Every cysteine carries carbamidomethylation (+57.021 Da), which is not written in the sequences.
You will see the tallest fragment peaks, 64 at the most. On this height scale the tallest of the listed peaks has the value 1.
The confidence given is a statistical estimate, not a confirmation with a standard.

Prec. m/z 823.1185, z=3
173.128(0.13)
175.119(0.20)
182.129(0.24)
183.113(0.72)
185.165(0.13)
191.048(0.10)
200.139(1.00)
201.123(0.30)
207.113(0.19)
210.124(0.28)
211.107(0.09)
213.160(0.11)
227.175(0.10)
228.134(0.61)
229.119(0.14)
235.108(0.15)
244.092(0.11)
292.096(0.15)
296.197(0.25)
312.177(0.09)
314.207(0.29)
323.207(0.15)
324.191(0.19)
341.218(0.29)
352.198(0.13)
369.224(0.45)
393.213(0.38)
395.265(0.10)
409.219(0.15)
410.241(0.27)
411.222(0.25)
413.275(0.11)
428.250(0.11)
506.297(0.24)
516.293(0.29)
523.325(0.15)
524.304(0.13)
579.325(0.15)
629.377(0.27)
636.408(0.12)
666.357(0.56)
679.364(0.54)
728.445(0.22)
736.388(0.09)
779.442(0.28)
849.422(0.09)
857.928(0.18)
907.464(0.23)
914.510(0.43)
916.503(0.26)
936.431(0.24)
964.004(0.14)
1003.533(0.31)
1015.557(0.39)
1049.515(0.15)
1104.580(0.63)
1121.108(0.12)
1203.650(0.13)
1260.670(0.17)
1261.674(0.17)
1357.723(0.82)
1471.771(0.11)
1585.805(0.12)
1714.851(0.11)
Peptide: QVLSLLVENNPGVTSHISGLFSR [very strong, 99%]
Formula: C109H179N31O34; Bond coverage: 19 of 22; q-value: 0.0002; Neutral mass: 2466.334 Da; Residues whose order the peaks leave open: Q1-V2, G19-L20, F21-S22
Matched peaks:
a2 200.14
y13 1357.72
int. LS-H2O 183.11
y10 1104.58
b2 228.13
y6 666.36
y13++ 679.36
y9 1003.53
int. LS 201.12
int. LSL 314.21
b3 341.22
b2-H2O 210.12
y7 779.44
b4-H2O 410.24
y8 916.50
b4-NH3 411.22
int. LSL-H2O 296.20
y17++ 907.46
y1 175.12
int. FS-CO 207.11
b3-NH3 324.19
y16++ 857.93
y12 1260.67
y12 iso1 1261.67
b5-H2O 523.33
y3 409.22
b3-H2O 323.21
int. FS 235.11
y5 579.33
int. VE 229.12
y18++ 964.00
int. LS-CO 173.13
int. VL-CO 185.17
y11 1203.65
b5-NH3 524.30
b6-H2O 636.41
y15 1585.81
int. EN 244.09
y16 1714.85
int. VL 213.16
y14 1471.77
int. VLSL 413.28
b4 428.25
int. LL 227.18
y14++ 736.39
b2-NH3 211.11
y16-NH3++ 849.42

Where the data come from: The sample analysed here came from Roseburia intestinalis L1-82. Experimental condition: strain: L1-82; genome: PRJNA30005; medium: YCFA with 0.5% acetylated galactoglucomannan; time: mid-exponential phase. The peptides result from digestion with trypsin. Measured on Q Exactive (HCD).